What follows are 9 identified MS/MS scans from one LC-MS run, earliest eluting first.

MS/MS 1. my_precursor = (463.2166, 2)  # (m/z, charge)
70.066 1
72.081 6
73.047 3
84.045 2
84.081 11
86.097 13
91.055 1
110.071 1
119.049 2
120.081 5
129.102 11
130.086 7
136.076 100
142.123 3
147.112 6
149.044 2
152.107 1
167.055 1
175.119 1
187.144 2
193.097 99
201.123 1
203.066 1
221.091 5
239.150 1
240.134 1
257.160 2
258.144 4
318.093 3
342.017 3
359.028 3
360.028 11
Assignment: GYSDDIQK, 0.90
PTMs: none
Calculated monoisotopic mass: 924.4189 Da
Precursor error: -0.2 ppm
Cleavages seen: 2 of 7
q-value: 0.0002
Protein's organism: Priestia megaterium
Peaks accounted for:
imm. Q-17 84.045
imm. K-17 84.081
imm. L/I 86.097
y1-18 129.102
y1-17 130.086
imm. Y 136.076
y1 147.112
a2 193.097
internal SD 203.066
b2 221.091
y2-18 257.160
y2-17 258.144
internal SDD 318.093

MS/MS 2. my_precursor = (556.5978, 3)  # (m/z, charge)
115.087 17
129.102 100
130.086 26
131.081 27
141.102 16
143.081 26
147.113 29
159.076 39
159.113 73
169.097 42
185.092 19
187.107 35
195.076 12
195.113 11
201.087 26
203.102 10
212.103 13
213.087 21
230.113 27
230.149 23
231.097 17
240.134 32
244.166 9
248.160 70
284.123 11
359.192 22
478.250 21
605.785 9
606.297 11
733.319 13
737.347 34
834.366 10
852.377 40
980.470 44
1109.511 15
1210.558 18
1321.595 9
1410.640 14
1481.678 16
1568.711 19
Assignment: VSAAETEKDMQTETK, 0.99
PTMs: none
Calculated monoisotopic mass: 1666.7720 Da
Precursor error: -0.2 ppm
Cleavages seen: 11 of 14
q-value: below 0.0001
Protein's organism: Priestia megaterium
Peaks accounted for:
internal AA-28 115.087
y1-18 129.102
y1-17 130.086
internal SA-28 131.081
internal AA 143.081
y1 147.113
internal SA 159.076
a2 159.113
b2-18 169.097
b2 187.107
internal AE 201.087
internal ET-28 203.102
internal QT-18 212.103
internal ET-18 213.087
internal QT 230.113
a3 230.149
internal ET 231.097
b3-18 240.134
y2 248.160
y3-18 359.192
y4 478.250
y10^2+ 605.785
y6 737.347
y7-18 834.366
y7 852.377
y8 980.470
y9 1109.511
y10 1210.558
y11-18 1321.595
y12 1410.640
y13 1481.678
y14 1568.711

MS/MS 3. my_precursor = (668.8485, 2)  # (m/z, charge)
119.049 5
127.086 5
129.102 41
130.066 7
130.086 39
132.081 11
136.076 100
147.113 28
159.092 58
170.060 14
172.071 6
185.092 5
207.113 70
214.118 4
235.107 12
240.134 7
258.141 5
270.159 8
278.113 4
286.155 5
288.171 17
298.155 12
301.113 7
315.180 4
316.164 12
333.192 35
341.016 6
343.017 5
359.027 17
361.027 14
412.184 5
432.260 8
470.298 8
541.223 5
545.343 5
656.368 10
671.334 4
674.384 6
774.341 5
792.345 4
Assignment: AYNGEKEIVWK, 0.99
PTMs: none
Calculated monoisotopic mass: 1335.6823 Da
Precursor error: +0.1 ppm
Cleavages seen: 6 of 10
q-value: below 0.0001
Protein's organism: Priestia megaterium
Peaks accounted for:
y1-18 129.102
y1-17 130.086
imm. Y 136.076
y1 147.113
imm. W 159.092
internal NG 172.071
a2 207.113
b2 235.107
internal YN 278.113
internal VW 286.155
internal NGE 301.113
y2-18 315.180
y2-17 316.164
y2 333.192
y3 432.260
internal KEIV 470.298
y4 545.343
y5 674.384
b7-18 774.341
b7 792.345

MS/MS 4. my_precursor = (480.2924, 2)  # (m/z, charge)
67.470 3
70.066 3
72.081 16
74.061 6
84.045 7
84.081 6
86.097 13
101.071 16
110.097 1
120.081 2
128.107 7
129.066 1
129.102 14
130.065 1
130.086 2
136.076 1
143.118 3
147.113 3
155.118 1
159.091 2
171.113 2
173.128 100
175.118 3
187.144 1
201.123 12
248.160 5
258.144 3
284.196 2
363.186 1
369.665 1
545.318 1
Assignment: TVGILLDTK, 0.99
PTMs: none
Calculated monoisotopic mass: 958.5699 Da
Precursor error: +0.4 ppm
Cleavages seen: 5 of 8
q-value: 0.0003
Protein's organism: Priestia megaterium
Peaks accounted for:
imm. V 72.081
a1 74.061
imm. K-17 84.081
imm. L/I 86.097
y1-18 129.102
y1-17 130.086
internal GI-28 143.118
y1 147.113
internal GI 171.113
a2 173.128
b2 201.123
y2 248.160
b3 258.144
internal GIL 284.196
y3 363.186

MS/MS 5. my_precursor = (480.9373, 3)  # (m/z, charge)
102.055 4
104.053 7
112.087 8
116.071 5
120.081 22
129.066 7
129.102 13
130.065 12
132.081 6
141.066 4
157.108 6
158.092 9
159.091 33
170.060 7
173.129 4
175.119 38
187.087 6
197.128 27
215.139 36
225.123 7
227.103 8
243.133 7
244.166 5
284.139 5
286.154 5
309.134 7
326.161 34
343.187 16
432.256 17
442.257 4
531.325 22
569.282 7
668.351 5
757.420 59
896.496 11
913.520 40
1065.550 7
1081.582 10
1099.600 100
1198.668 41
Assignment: ELVWRPEVGSIR, 0.99
PTMs: none
Calculated monoisotopic mass: 1439.7885 Da
Precursor error: +1.1 ppm
Cleavages seen: 7 of 11
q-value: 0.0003
Protein's organism: Priestia megaterium
Peaks accounted for:
a1 102.055
imm. R-17 112.087
y1-18 157.108
y1-17 158.092
imm. W 159.091
y1 175.119
a2 215.139
b2-18 225.123
internal PE 227.103
b2 243.133
internal VW 286.154
internal WR 343.187
y4 432.256
internal VWR 442.257
y5 531.325
internal WRPE 569.282
y7 757.420
y8-17 896.496
y8 913.520
y9-18 1081.582
y9 1099.600
y10 1198.668

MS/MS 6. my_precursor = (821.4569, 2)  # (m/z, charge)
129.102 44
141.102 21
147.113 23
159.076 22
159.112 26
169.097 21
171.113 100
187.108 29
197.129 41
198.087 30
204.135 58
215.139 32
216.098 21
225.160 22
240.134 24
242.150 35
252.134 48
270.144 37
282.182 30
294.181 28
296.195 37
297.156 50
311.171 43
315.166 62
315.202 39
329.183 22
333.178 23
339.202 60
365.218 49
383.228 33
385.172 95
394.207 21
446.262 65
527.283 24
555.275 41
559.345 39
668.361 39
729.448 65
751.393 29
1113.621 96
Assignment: LGASVTPTADGLIIEGK, 0.99
PTMs: none
Calculated monoisotopic mass: 1640.8985 Da
Precursor error: +0.5 ppm
Cleavages seen: 10 of 16
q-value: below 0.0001
Protein's organism: Priestia megaterium
Peaks accounted for:
y1-18 129.102
y1 147.113
internal AS 159.076
b2 171.113
y2-17 187.108
internal GAS-18 198.087
y2 204.135
internal GAS 216.098
b3 242.150
internal PTA-18 252.134
internal PTA 270.144
b4-18 311.171
y3-18 315.166
b4 329.183
y3 333.178
internal PTAD 385.172
y4 446.262
internal PTADGL 555.275
y5 559.345
y7 729.448
y11 1113.621

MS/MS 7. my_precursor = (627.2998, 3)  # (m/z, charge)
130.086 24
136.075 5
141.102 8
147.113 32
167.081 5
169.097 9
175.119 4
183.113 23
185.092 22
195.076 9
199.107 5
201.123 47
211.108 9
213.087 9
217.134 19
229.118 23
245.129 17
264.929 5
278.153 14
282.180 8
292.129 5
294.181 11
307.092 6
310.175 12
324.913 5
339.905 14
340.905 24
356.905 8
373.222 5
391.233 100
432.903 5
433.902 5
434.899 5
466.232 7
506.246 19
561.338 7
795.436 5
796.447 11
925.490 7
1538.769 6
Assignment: DPEGNDQIREFISTMK, 0.90
PTMs: none
Calculated monoisotopic mass: 1878.8782 Da
Precursor error: -0.3 ppm
Cleavages seen: 5 of 15
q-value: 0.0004
Protein's organism: Priestia megaterium
Peaks accounted for:
y1-17 130.086
y1 147.113
a2 185.092
b2-18 195.076
b2 213.087
y2 278.153
y4 466.232
y13 1538.769

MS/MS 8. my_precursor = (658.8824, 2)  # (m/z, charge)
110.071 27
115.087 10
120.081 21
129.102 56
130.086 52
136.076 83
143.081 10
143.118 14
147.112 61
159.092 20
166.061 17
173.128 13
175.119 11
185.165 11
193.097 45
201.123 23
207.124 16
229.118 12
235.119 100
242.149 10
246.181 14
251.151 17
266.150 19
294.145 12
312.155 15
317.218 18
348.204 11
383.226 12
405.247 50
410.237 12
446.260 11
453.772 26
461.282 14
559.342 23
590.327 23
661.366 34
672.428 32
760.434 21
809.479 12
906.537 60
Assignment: (pyro)-QSLVPHLLEAVK, 0.99
PTMs: cyclisation to pyroglutamate on the N-terminus
Calculated monoisotopic mass: 1315.7500 Da
Precursor error: +0.2 ppm
Cleavages seen: 9 of 11
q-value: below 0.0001
Protein's organism: Priestia megaterium
Peaks accounted for:
imm. H 110.071
y1-18 129.102
y1-17 130.086
y1 147.112
y2 246.181
b3-18 294.145
b3 312.155
y3 317.218
internal PHL 348.204
y7^2+ 405.247
y4 446.260
y8^2+ 453.772
y5 559.342
internal PHLLE 590.327
internal PHLLEA 661.366
y6 672.428
y7 809.479
y8 906.537

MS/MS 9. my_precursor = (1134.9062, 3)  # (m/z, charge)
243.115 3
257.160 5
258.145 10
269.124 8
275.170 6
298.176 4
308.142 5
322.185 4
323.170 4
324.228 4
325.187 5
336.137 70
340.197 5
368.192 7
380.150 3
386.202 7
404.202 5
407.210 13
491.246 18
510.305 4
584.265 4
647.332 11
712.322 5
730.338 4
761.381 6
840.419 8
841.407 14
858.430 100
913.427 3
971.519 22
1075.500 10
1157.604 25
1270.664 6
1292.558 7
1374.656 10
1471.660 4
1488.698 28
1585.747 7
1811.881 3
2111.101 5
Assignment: MGFVPVTYDIDRDLGENPLIWLPNGVSEQK, 0.90
PTMs: none
Calculated monoisotopic mass: 3401.6966 Da
Precursor error: +0.1 ppm
Cleavages seen: 10 of 29
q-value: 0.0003
Protein's organism: Priestia megaterium
Peaks accounted for:
y2-18 257.160
y2-17 258.145
internal PNG 269.124
y2 275.170
internal PVT 298.176
a3 308.142
internal PLI 324.228
internal NPL 325.187
b3 336.137
internal PNGV 368.192
y3-18 386.202
y4 491.246
internal PLIW 510.305
internal PNGVSE 584.265
y6 647.332
y7 761.381
b15^2+ 840.419
y8-17 841.407
y8 858.430
y9 971.519
y10 1157.604
y11 1270.664

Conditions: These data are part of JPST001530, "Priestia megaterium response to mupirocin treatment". The sample was prepared from Priestia megaterium NBRC 15308 = ATCC 14581. Proteomic analysis of Priestia megaterium cells on a Q Exactive mass spectrometer. The sample: strain: NBRC 15308 (ATCC 14581). Enzyme: trypsin. Analysis was carried out on Q Exactive.